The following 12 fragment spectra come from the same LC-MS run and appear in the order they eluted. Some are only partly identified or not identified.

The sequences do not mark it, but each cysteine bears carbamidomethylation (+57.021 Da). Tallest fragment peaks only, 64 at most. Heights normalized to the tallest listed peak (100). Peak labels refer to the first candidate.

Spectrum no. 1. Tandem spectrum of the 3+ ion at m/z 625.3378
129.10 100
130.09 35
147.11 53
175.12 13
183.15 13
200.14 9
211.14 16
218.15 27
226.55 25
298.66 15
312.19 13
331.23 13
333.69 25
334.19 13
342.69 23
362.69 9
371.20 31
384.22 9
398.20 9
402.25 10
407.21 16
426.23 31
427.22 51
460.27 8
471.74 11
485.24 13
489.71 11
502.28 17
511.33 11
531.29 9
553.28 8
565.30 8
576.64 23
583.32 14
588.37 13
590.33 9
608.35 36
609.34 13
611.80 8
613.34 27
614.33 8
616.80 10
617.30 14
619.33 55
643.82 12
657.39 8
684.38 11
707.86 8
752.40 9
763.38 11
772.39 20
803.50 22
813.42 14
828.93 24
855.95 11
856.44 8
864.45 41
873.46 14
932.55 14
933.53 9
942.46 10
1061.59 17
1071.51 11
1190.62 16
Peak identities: y1-H2O at 129.10, y1-NH3 at 130.09, y1 at 147.11, y2-H2O at 200.14, y2 at 218.15, y3 at 331.23, b3 at 371.20, internal-QVVG at 384.22, y4 at 460.27, b6-H2O at 608.35, b6-NH3 at 609.34, parent-H2O(3+) at 619.33, b13(2+) at 707.86, y14(2+) at 752.40, b14-H2O(2+) at 763.38, b14(2+) at 772.39, b15(2+) at 828.93, b16-NH3(2+) at 855.95, y8-NH3 at 856.44, b16(2+) at 864.45, y8 at 873.46
Suggested sequence: KNQVVGFDIDIANELAK (70%)

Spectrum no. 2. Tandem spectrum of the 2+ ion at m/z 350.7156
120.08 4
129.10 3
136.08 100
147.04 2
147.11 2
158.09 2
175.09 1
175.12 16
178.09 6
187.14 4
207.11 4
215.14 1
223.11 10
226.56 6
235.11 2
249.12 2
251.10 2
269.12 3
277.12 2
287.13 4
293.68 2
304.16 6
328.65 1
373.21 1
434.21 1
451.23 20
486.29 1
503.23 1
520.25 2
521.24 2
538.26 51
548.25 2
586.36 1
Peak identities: nothing assigned
Suggested sequence: not identified

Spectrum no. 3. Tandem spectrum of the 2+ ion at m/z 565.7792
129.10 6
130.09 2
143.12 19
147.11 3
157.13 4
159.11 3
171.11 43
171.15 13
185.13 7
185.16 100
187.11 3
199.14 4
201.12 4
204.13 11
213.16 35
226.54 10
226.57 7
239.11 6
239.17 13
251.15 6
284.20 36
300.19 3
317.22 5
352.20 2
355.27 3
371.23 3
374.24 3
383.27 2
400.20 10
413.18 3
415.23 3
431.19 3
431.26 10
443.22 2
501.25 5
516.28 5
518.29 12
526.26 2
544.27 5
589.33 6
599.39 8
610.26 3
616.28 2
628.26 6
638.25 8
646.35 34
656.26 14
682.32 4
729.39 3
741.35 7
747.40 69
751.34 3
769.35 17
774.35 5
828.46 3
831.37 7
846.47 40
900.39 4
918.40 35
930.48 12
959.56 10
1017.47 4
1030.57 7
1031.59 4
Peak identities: a2 at 185.16, b2 at 213.16, b3 at 300.19, internal-THL at 352.20, y3 at 400.20, y4 at 501.25, y5 at 616.28, y7 at 774.35, y8 at 831.37, y9-H2O at 900.39, y9 at 918.40, y10 at 1017.47
Suggested sequence: IVSGGTDTHLM (99%)
Cleavages seen: 7 of 10; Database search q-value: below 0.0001; Specificity: one end was not made by the enzyme

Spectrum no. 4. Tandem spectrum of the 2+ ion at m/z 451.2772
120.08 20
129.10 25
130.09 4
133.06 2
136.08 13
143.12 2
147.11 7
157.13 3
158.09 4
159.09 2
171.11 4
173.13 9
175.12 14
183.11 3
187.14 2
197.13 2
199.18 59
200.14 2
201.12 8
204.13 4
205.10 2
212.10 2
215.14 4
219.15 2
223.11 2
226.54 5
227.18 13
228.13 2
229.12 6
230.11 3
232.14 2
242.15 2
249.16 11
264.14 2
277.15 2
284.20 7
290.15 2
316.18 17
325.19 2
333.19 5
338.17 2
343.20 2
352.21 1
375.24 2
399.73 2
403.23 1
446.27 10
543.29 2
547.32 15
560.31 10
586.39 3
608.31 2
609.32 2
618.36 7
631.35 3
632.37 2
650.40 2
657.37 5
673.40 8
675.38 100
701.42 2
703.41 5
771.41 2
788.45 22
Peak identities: internal-LG-CO at 143.12, y1-NH3 at 158.09, internal-LG at 171.11, y1 at 175.12, internal-TL-CO at 187.14, internal-TL-H2O at 197.13, a2 at 199.18, internal-GAT-H2O at 212.10, internal-TL at 215.14, b2 at 227.18, internal-GAT at 230.11, y2 at 232.14, internal-LGA at 242.15, b3 at 284.20, y3 at 333.19, internal-LGAT at 343.20, y4 at 446.27, y5 at 547.32, y6 at 618.36, y7-H2O at 657.37, y7 at 675.38
Suggested sequence: LLGATLTGR (99%)
Cleavages seen: 7 of 8; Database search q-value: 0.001; Specificity: one end was not made by the enzyme

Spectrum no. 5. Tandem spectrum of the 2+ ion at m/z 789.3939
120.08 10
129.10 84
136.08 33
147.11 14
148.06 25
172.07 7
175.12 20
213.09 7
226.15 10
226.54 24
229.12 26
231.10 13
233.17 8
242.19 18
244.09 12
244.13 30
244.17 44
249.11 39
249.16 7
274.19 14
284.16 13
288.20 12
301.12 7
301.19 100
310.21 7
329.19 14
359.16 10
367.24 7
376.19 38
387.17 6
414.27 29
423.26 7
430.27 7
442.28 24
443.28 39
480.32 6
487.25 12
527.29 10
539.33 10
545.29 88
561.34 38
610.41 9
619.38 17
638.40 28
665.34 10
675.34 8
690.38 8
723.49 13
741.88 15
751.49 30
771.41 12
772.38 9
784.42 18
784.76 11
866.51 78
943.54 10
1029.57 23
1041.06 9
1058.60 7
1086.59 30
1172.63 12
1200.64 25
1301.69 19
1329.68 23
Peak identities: imm. Y at 136.08, y1 at 148.06, y2-H2O at 231.10, y2 at 249.11, internal-GNE at 301.12, internal-PIV at 310.21, b3 at 329.19, b7-H2O(2+) at 367.24, b5 at 539.33, b6 at 638.40, b12(2+) at 665.34, a7 at 723.49, b7 at 751.49, b8 at 866.51, b9 at 1029.57, a10 at 1058.60, b10 at 1086.59, a11 at 1172.63, b11 at 1200.64, a12 at 1301.69, b12 at 1329.68
Suggested sequence: ATRPIVIDYGNETE (99%)
Cleavages seen: 10 of 13; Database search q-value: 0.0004; Specificity: one end was not made by the enzyme

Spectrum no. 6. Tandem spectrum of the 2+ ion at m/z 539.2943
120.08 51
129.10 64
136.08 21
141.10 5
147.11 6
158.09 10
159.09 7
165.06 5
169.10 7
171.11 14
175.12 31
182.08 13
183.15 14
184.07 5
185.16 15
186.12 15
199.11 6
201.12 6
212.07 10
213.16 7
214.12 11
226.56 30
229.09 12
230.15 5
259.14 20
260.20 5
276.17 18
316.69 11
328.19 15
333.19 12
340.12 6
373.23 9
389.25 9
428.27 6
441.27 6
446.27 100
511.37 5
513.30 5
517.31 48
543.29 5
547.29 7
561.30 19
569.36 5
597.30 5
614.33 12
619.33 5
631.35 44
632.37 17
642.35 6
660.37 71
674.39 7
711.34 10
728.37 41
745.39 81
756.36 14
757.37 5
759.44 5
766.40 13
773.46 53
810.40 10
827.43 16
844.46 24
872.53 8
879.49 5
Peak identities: imm. F at 120.08, a2 at 171.11, b2 at 199.11, y2 at 260.20, y5 at 619.33, y6 at 766.40, y7 at 879.49
Suggested sequence: TPIFEETKL (65%)

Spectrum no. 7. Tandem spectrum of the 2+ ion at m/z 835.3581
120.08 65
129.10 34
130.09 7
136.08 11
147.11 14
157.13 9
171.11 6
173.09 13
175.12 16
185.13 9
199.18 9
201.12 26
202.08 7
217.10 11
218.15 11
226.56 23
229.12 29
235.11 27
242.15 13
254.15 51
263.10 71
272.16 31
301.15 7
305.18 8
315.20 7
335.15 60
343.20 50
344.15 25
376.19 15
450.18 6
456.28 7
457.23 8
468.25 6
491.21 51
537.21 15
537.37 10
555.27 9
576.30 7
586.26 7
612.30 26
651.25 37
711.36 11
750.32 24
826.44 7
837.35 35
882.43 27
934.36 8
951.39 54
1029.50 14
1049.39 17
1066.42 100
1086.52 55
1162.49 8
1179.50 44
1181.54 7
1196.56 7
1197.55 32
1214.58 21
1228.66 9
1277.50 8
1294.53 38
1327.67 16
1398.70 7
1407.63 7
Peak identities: imm. F at 120.08, y1 at 175.12, internal-DL-CO at 201.12, internal-NS at 202.08, internal-DL at 229.12, a2 at 235.11, b2 at 263.10, internal-NSV at 301.15, y2 at 335.15, internal-DLD at 344.15, b3 at 376.19, y3 at 450.18, internal-DLDI at 457.23, b4 at 491.21, y4 at 537.21, y5 at 651.25, y6 at 750.32, y7 at 837.35, y8-NH3 at 934.36, y8 at 951.39, y9-NH3 at 1049.39, y9 at 1066.42, y10 at 1179.50, y11-NH3 at 1277.50, y11 at 1294.53, y12 at 1407.63
Suggested sequence: FDLDIDNSVNSDCR (99%)
Cleavages seen: 12 of 13; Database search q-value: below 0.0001; Specificity: one end was not made by the enzyme

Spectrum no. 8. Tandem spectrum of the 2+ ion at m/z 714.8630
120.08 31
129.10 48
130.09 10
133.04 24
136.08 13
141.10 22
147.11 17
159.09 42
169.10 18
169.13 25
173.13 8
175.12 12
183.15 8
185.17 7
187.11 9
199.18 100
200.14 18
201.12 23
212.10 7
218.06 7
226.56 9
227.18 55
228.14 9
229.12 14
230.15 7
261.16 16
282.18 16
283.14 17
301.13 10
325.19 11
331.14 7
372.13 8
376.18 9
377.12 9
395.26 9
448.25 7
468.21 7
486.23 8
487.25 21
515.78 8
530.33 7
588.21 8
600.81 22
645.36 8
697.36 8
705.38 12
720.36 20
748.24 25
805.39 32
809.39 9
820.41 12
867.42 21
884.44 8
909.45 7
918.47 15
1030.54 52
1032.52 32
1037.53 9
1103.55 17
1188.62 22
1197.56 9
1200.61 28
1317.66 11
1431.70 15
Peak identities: imm. C(cam) at 133.04, y1 at 175.12, a2 at 201.12, b2 at 229.12, y4 at 530.33, y10(2+) at 600.81, y5 at 645.36, y6 at 805.39, y7 at 918.47, y8 at 1032.52, y9 at 1103.55, y10 at 1200.61
Suggested sequence: VEPANICDIIER (99%)
Cleavages seen: 8 of 11; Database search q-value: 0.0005; Specificity: one end was not made by the enzyme

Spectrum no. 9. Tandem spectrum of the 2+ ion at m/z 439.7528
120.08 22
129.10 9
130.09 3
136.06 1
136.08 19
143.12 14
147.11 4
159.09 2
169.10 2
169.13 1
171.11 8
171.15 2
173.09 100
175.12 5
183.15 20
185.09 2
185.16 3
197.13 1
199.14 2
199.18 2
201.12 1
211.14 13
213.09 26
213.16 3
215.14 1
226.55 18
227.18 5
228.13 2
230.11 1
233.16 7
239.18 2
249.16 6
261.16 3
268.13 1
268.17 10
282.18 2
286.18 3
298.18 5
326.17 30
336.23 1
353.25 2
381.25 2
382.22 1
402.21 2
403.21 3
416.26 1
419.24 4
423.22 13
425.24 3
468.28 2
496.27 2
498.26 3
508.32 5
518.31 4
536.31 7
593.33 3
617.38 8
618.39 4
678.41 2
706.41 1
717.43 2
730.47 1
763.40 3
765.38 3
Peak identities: nothing assigned
Suggested sequence: none found

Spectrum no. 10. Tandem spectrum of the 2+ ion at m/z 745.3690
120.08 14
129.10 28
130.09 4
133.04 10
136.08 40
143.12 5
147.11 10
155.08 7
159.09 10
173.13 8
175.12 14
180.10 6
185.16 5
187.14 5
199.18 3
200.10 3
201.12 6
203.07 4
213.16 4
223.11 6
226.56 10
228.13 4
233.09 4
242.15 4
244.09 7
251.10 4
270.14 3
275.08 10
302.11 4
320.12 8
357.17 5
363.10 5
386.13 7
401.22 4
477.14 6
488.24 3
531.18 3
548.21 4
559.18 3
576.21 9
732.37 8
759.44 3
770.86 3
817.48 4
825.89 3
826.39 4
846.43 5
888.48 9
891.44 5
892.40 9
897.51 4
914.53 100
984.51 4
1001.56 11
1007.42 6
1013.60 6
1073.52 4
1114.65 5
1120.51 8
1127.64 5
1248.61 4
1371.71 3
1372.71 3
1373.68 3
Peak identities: imm. C(cam) at 133.04, y1 at 175.12, b2 at 203.07, b3 at 363.10, b4 at 477.14, a5 at 548.21, b5-NH3 at 559.18, b5 at 576.21, y7 at 817.48, y8-NH3 at 897.51, y8 at 914.53, y9 at 1013.60, y10 at 1127.64
Suggested sequence: SDCNVPSLESLIR (99%)
Cleavages seen: 6 of 12; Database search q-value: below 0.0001; Specificity: one end was not made by the enzyme

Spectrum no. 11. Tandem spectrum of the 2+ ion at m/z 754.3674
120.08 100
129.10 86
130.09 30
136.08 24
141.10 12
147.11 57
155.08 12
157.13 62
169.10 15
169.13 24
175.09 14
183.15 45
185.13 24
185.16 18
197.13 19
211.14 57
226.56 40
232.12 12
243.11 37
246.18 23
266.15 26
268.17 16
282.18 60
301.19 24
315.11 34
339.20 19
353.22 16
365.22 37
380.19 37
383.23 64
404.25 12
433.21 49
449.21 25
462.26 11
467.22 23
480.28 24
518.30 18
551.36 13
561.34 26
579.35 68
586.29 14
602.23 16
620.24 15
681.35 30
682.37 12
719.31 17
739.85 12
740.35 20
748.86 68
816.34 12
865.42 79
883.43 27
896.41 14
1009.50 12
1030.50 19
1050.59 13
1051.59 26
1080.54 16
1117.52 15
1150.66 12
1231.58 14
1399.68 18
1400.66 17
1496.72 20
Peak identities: imm. F at 120.08, b3 at 315.11, y7 at 896.41, y8 at 1009.50, y9 at 1080.54
Suggested sequence: CPGLAIFMVQEKD (55%)

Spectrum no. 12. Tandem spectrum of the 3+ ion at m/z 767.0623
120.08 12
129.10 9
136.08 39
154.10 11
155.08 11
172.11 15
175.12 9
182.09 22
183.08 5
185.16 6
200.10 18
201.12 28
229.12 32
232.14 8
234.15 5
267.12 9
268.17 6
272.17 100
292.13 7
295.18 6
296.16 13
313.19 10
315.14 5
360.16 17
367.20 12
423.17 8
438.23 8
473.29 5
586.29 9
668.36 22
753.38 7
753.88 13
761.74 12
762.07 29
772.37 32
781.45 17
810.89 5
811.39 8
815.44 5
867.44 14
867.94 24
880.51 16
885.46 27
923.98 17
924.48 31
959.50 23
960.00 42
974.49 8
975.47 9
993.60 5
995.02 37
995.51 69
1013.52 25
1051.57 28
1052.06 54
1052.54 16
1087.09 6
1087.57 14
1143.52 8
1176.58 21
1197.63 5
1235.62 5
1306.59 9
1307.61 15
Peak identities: y1-H2O at 129.10, imm. Y at 136.08, b2-H2O at 183.08, y2 at 234.15, y6 at 668.36, y7 at 781.45, y8 at 880.51, y9 at 993.60, b11 at 1143.52, b12 at 1306.59
Suggested sequence: EAADVKEVEDGYIVLGYTLSK (90%)
Cleavages seen: 6 of 20; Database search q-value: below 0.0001; Specificity: one end was not made by the enzyme

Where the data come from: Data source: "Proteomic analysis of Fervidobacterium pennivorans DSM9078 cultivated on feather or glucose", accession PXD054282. Organism(s): Fervidobacterium pennivorans DSM 9078. Sample details: strain: DSM 9078; genome: CP003260. Digestion was done with trypsin. Run on Orbitrap Exploris 480.